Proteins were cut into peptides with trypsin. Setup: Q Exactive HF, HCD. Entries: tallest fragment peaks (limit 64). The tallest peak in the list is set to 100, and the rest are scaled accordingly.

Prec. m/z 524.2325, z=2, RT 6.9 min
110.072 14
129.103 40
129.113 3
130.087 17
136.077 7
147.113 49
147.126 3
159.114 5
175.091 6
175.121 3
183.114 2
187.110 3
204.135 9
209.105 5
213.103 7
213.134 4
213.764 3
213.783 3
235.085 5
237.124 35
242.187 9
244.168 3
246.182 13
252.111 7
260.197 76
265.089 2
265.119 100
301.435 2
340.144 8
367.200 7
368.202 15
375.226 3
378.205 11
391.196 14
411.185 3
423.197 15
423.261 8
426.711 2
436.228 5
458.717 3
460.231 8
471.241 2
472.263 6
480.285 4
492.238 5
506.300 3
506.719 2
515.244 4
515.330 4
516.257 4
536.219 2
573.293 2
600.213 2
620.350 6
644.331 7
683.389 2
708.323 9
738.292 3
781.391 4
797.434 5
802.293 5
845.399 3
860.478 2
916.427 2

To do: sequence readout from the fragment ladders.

The precursor, m/z 524.2325 with charge state 2+, has neutral mass 1046.450 Da.

The y ions, taken from the C-terminus, build up from water plus a proton (19.018):
y1 147.113: +128.095 = K
y2 246.182: +99.069 = V
y3 375.226: +129.044 = E
y ion 708.323: +333.097 = a mass that would fit M(+15.99) + W
y ion 845.399: +137.076 = H
y ion 916.427: +71.028 = A
Last y -> MH+ (whole peptide): 131.03 = M

b ions: N-terminus first, starting mass one proton (1.007):
b ion 340.144: +339.137 = an unresolved gap
b ion 411.185: +71.041 = A
b ion 802.293: +391.108 = an unresolved gap
Mass difference, last b ion to MH+ minus H2O: 227.15 = a mass that would fit A + R, or K + V

b 411.185 plus y 375.226 differs from the neutral mass plus two protons by 262.05 = a mass that would fit D + M(+15.99)

Combined: MAHA[262.05 Da]EVK. These steps give only the mass of each gap.

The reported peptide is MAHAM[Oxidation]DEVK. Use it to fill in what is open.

The gap of 262.05 is M[Oxidation]D, calculated 262.062.
Its calculated mass is 1046.453 Da, and the precursor gives 1046.450.

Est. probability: 99%
Annotated peaks:
147.113  y1
129.103  y1-H2O
130.087  y1-NH3
423.197  y7++
110.072  immonium H
391.196  y7-CH4SO++
246.182  y2
708.323  y6
340.144  b3
644.331  y6-CH4SO
175.091  a2
802.293  b7
492.238  prec-CH4SO++
781.391  y7-CH4SO
738.292  b7-CH4SO
411.185  b4
845.399  y7
458.717  y8++
375.226  y3
916.427  y8
573.293  y5-CH4SO